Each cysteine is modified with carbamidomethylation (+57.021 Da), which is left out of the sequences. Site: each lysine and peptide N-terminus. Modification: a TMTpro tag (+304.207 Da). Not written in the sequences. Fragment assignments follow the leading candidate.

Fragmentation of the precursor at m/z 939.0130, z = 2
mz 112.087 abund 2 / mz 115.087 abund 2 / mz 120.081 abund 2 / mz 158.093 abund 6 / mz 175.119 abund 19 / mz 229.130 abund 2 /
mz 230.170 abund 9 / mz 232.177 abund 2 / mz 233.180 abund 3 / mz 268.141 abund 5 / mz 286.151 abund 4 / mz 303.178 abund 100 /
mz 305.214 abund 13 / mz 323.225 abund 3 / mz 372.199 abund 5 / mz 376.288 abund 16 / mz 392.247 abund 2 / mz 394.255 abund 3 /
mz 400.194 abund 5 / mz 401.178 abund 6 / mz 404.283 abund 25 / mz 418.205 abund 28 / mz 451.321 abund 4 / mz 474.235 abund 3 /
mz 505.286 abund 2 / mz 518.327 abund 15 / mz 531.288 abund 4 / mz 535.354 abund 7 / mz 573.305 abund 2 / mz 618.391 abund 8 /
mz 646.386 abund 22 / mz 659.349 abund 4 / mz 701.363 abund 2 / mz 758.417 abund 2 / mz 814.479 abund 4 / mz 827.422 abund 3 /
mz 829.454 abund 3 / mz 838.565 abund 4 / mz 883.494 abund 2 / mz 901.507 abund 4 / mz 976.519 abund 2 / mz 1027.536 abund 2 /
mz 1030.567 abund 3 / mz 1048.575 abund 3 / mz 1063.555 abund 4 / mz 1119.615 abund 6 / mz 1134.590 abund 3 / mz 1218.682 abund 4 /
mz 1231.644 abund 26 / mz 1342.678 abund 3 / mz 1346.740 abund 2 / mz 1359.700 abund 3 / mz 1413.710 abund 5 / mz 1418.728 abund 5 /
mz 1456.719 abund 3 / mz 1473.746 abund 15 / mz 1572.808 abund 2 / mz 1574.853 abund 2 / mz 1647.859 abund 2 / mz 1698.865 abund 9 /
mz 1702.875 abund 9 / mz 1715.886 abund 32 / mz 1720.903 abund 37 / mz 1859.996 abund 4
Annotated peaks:
mz,ion
175.119,y1
303.178,y3
418.205,y4
531.288,y5
659.349,y6
758.417,y7
829.454,y8
976.519,y9
1063.555,y10
1134.590,y11
1231.644,y12
1359.700,y13
1473.746,y14
404.283,b1
518.327,b2
646.386,b3
814.479,b5
901.507,b6
1048.575,b7
1119.615,b8
1218.682,b9
1346.740,b10
1574.853,b12
158.093,y1-NH3
229.130,y2-NH3
286.151,y3-NH3
400.194,y4-H2O
401.178,y4-NH3
1342.678,y13-NH3
1456.719,y14-NH3
883.494,b6-H2O
1030.567,b7-H2O
376.288,a1
618.391,a3
474.235,int. PASFA
573.305,int. PASFAV
112.087,imm. R-NH3
120.081,imm. F
305.214,tag ion
Ranking: {"VNQPASFAVQLN(deam)GAR": "almost certain"}
Modifications: deamidation on N12 | Formula: C76[13C]7H134N22[15N]2O25 | Monoisotopic mass: 1876.0128 Da | Intensity explained: 70% | Backbone bonds with an ion: 13 of 14 | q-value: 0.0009 | Precursor neutral mass: 1876.011 Da

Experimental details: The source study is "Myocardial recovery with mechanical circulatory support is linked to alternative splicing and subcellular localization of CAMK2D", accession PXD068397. Source species: Homo sapiens. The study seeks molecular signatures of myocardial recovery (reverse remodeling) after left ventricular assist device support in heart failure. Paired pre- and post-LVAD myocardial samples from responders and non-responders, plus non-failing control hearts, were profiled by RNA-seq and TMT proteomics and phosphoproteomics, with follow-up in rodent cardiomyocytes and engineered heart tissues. Digest: trypsin. The data come from Q Exactive HF-X. Note that fragments of known charge are reported as if singly charged.